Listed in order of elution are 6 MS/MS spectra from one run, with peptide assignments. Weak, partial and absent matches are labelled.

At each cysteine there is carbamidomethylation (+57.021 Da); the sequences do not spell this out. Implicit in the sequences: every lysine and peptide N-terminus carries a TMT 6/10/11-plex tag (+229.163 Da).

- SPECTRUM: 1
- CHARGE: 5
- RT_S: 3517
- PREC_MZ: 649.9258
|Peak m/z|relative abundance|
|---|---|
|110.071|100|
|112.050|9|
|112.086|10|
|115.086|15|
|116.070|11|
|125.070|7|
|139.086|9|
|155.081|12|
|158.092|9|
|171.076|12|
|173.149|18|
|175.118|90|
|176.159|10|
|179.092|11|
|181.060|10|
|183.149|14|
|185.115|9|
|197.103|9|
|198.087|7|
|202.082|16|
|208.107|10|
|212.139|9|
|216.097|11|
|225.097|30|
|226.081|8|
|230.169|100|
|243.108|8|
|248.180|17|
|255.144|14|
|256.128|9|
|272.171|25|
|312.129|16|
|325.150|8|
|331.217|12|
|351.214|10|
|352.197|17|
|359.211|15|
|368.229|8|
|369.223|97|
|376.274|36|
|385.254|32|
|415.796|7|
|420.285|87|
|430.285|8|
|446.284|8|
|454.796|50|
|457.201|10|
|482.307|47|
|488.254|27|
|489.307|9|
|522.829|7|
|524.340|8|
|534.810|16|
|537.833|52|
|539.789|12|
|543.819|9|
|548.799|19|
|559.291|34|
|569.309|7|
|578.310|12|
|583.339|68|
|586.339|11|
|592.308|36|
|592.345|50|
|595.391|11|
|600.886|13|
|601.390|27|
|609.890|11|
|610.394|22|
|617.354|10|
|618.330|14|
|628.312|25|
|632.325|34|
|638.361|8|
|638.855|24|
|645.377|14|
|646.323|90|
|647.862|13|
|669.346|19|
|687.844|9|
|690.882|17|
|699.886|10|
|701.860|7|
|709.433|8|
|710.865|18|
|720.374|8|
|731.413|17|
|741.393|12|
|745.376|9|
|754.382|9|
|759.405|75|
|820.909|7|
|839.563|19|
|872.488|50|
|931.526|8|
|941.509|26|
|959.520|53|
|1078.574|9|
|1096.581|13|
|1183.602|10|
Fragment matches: {"immonium H": 110.07, "immonium R-NH3": 112.09, "internal-PG": 155.08, "y1-NH3": 158.09, "y1": 175.12, "internal-SH-CO": 197.10, "internal-QS-H2O": 198.09, "internal-SN": 202.08, "internal-QS": 216.10, "internal-SH": 225.10, "intact tag": 230.17, "internal-NQ": 243.11, "internal-PGT": 256.13, "internal-SHS": 312.13, "a1": 331.22, "b1": 359.21, "y3-NH3": 368.23, "y3": 385.25, "y5++": 420.29, "y6-H3PO4++": 454.80, "internal-PGTSN": 457.20, "b2": 488.25, "y7-H3PO4++": 534.81, "b8-H2O++": 539.79, "b3": 559.29, "y8-H3PO4++": 583.34, "b9++": 592.31, "a4": 618.33, "b4-H2O": 628.31, "y8++": 632.33, "b4": 646.32, "b11++": 669.35, "y9-NH3++": 687.84, "y10-H3PO4++": 690.88, "b12-H2O++": 710.87, "a5": 731.41, "b5-H2O": 741.39, "b13-H2O++": 754.38, "b5": 759.41, "y5": 839.56, "b6": 872.49, "a7": 931.53, "b7-H2O": 941.51, "b7": 959.52, "b8-H2O": 1078.57, "b8": 1096.58, "b9": 1183.60}
Best match: EEASLLSHSPGTSNQSQPCS(ph)PKPIR (98%)
PTMs: phosphorylation on S20
Explained intensity: 62%
Organism: Homo sapiens

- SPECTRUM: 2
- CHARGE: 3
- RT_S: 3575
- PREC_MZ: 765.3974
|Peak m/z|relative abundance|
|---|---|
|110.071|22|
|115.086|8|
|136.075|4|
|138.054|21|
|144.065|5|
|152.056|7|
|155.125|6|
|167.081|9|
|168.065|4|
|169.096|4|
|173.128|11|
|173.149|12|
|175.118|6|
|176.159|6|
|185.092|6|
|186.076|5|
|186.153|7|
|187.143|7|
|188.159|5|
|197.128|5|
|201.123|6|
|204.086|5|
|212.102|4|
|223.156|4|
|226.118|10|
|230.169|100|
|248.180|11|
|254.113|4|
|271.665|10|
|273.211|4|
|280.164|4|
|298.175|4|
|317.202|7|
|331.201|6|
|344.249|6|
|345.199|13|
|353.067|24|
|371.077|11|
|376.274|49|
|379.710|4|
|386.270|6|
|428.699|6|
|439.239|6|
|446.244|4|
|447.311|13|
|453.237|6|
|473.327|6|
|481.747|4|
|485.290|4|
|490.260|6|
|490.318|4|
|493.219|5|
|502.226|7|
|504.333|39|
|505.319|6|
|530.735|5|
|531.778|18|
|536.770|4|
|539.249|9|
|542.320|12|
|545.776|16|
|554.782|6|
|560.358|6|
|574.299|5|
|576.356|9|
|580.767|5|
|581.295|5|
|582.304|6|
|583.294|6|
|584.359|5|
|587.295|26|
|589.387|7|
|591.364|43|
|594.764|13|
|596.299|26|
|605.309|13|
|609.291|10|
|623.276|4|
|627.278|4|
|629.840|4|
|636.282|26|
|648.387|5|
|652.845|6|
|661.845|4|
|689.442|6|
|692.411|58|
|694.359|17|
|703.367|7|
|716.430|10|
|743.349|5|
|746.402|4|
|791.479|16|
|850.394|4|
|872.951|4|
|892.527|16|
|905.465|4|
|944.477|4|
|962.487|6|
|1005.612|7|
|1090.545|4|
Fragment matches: {"internal-TV-CO": 173.13, "internal-TV": 201.12, "intact tag": 230.17, "b3-H3PO4++": 271.67, "b4-H3PO4++": 345.20, "y1": 376.27, "b1": 386.27, "b5-H2O++": 428.70, "y2": 447.31, "b6-H3PO4++": 453.24, "b7-H3PO4++": 481.75, "b6-H2O++": 493.22, "b6++": 502.23, "y3": 504.33, "b7++": 530.74, "b3-H3PO4": 542.32, "b8-H3PO4++": 545.78, "y4": 591.36, "b8++": 594.76, "b9-H3PO4++": 596.30, "b3-NH3": 623.28, "b9-H2O++": 636.28, "b10-H3PO4++": 652.85, "y5": 692.41, "b11-H3PO4++": 703.37, "b11-H2O++": 743.35, "y6": 791.48, "y7": 892.53, "b6-H3PO4": 905.47, "b7-H3PO4": 962.49, "y8": 1005.61, "b8-H3PO4": 1090.55}
Best match: RSS(ph)FSEGQTLTVTSGAK (70%); RS(ph)SFSEGQTLTVTSGAK (30%)
Positional isomers that this scan does not fully resolve.
Organism: Homo sapiens

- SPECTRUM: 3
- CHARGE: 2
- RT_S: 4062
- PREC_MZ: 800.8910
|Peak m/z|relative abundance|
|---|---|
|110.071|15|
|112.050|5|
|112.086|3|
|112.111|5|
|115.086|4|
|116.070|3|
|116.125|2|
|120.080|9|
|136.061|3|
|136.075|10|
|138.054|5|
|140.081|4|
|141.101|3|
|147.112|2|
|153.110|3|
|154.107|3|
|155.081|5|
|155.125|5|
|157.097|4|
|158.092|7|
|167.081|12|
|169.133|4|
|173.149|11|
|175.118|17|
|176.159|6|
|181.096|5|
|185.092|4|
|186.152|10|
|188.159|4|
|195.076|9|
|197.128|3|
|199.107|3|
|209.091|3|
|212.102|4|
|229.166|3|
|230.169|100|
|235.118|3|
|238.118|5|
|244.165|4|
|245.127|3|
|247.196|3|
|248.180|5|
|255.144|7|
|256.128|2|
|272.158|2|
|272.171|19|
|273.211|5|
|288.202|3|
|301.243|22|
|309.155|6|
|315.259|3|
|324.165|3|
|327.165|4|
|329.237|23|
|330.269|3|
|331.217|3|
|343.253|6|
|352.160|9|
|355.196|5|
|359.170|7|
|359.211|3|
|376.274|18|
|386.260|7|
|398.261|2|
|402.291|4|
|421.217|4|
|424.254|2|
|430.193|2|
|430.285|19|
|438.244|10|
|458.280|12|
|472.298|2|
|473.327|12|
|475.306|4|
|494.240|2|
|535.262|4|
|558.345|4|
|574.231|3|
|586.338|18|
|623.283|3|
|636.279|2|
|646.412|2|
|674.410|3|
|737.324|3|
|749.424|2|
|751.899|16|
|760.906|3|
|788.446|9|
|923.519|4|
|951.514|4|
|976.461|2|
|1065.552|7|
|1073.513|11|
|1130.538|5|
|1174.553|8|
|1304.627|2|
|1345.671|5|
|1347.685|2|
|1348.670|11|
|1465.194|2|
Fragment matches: {"immonium R-NH3": 112.09, "immonium F": 120.08, "immonium Y": 136.08, "y1-NH3": 158.09, "y1": 175.12, "intact tag": 230.17, "y2-NH3": 255.14, "y2": 272.17, "a1": 301.24, "b1": 329.24, "internal-PFN": 359.17, "a2": 402.29, "b2": 430.29, "y4-H3PO4": 438.24, "internal-PFNYN": 636.28, "a4": 646.41, "b4": 674.41, "parent-H3PO4++": 751.90, "b5": 788.45, "a6": 923.52, "b6": 951.51, "y8-H3PO4": 976.46, "b7": 1065.55, "y9-H3PO4": 1073.51, "y10-H3PO4": 1174.55}
Best match: VTPFNYNPS(ph)PR (99%)
PTMs: phosphorylation on S9
Explained intensity: 47%
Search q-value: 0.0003
Organism: Homo sapiens

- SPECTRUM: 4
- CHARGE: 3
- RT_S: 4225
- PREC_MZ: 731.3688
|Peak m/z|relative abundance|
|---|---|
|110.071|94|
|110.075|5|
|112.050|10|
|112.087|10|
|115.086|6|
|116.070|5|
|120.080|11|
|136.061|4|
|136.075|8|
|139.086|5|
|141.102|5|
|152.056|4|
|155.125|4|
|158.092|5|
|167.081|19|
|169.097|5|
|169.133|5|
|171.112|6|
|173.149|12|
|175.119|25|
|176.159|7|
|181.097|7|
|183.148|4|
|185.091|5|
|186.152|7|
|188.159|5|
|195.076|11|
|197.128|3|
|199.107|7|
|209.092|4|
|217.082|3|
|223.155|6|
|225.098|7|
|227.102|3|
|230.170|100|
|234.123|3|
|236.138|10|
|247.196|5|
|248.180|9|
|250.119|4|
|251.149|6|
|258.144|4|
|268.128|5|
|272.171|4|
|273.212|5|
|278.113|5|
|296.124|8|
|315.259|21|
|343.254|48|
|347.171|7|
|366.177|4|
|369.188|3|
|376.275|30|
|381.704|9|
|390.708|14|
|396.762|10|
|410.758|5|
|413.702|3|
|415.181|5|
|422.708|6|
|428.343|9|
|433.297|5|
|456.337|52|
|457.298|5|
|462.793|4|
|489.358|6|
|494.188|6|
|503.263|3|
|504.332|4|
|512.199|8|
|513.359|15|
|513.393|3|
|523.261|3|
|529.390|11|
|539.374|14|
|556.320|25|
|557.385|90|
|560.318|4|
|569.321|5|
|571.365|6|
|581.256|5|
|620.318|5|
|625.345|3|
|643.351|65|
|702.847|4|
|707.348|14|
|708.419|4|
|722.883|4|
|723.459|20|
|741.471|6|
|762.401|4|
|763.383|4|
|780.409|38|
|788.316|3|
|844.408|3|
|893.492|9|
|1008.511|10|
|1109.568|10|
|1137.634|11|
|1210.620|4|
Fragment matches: {"immonium H": 110.07, "immonium R-NH3": 112.09, "y1-NH3": 158.09, "y1": 175.12, "intact tag": 230.17, "internal-SGL": 258.14, "a1": 315.26, "b1": 343.25, "internal-DLH": 366.18, "y7-CH4SO++": 390.71, "y7-H2O++": 413.70, "y7++": 422.71, "a2": 428.34, "b2": 456.34, "a3": 529.39, "b3-H2O": 539.37, "y5-CH4SO": 556.32, "b3": 557.39, "y5": 620.32, "y6-CH4SO": 643.35, "y6": 707.35, "b5-H2O": 723.46, "b5": 741.47, "y7-CH4SO": 780.41, "y7": 844.41, "y8-CH4SO": 893.49, "b9-H3PO4": 1137.63}
Best match: LLTPSPTT(ph)DLHSGLQM(ox)R (45%); LLTPS(ph)PTTDLHSGLQM(ox)R (30%); LLTPSPT(ph)TDLHSGLQM(ox)R (25%)
Positional isomers that this scan does not fully resolve.
Organism: Homo sapiens

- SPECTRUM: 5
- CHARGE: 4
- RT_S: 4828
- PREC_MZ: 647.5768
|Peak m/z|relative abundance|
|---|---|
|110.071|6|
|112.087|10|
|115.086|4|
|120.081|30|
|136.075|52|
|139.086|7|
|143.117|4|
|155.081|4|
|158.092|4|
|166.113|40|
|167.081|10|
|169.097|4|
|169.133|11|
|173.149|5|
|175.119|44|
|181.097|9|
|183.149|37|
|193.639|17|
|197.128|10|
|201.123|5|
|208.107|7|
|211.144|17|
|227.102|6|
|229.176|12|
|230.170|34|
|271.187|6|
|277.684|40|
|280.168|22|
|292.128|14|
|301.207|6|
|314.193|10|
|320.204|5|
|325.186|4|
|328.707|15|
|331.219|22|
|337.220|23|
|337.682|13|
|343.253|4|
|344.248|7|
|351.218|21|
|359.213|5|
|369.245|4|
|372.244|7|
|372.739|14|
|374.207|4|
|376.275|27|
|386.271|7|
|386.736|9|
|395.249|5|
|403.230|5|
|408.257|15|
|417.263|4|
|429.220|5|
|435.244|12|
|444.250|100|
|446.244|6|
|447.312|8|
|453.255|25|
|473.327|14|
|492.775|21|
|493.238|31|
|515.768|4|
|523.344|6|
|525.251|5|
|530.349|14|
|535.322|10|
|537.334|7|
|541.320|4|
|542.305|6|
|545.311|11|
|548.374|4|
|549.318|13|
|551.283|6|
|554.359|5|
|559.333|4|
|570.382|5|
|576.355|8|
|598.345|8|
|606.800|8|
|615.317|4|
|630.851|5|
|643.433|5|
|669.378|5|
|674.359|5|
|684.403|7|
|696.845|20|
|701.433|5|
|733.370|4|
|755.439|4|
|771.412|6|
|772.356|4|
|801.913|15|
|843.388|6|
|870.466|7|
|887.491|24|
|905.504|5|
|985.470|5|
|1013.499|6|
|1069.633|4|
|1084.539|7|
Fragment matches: {"immonium R-NH3": 112.09, "immonium F": 120.08, "immonium Y": 136.08, "y1-NH3": 158.09, "y2++": 166.11, "y1": 175.12, "internal-PI-CO": 183.15, "b1++": 193.64, "internal-PI": 211.14, "intact tag": 230.17, "b3-H3PO4++": 277.68, "y4++": 280.17, "internal-YQ": 292.13, "y2-NH3": 314.19, "y2": 331.22, "y5++": 337.68, "b4-H3PO4++": 351.22, "internal-PIY": 374.21, "b1": 386.27, "b5-H3PO4++": 386.74, "y3-NH3": 429.22, "b6-H3PO4++": 444.25, "y3": 446.24, "b7-H3PO4++": 492.78, "b6++": 493.24, "y9++": 515.77, "y4-H2O": 541.32, "y4-NH3": 542.31, "b8-H3PO4++": 549.32, "y10++": 551.28, "b3-H3PO4": 554.36, "y4": 559.33, "y11-NH3++": 606.80, "y11++": 615.32, "b9-H3PO4++": 630.85, "y5": 674.36, "y12++": 696.85, "b4-H3PO4": 701.43, "y6-NH3": 772.36, "y14++": 801.91, "y7-NH3": 843.39, "b6-H3PO4": 887.49, "b6": 985.47, "y9-NH3": 1013.50, "y10-NH3": 1084.54}
Best match: RVS(ph)FADPIYQAGLADDIDRR (99%)
PTMs: phosphorylation on S3
Explained intensity: 63%
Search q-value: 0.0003
Organism: Homo sapiens

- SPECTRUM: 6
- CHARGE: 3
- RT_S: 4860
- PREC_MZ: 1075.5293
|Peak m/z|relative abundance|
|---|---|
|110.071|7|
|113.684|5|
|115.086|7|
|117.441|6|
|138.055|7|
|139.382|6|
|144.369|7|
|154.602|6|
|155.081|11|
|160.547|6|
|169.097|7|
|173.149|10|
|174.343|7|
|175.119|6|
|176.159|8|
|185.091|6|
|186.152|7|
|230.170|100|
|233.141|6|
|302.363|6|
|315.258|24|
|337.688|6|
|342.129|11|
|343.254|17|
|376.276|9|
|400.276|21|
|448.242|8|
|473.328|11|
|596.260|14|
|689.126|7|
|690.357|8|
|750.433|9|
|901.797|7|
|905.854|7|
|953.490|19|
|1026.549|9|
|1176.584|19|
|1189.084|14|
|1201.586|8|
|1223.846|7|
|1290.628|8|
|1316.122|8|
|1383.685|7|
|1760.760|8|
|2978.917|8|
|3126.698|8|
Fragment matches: {"y1": 175.12, "intact tag": 230.17, "a1": 315.26, "b1": 343.25, "b2": 400.28, "y4": 596.26, "b6-H3PO4": 750.43, "y14++": 953.49, "y10": 1176.58, "y19++": 1189.08, "y11": 1290.63}
Best match: IGPPSS(ph)PSATDKEENPAVLAENCFR (80%); IGPPS(ph)SPSATDKEENPAVLAENCFR (10%)
Positional isomers that this scan does not fully resolve.
Organism: Homo sapiens

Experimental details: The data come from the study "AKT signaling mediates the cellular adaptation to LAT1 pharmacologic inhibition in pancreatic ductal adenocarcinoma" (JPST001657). The sample was obtained from Homo sapiens. Cell lysates digested, labelled with tandem mass tags, phosphopeptides enriched by immobilized metal affinity chromatography (stepwise elution fractions); LC-MS/MS on a Q Exactive with MS2-based TMT quantitation. Enzyme: trypsin. MS instrument: Q Exactive.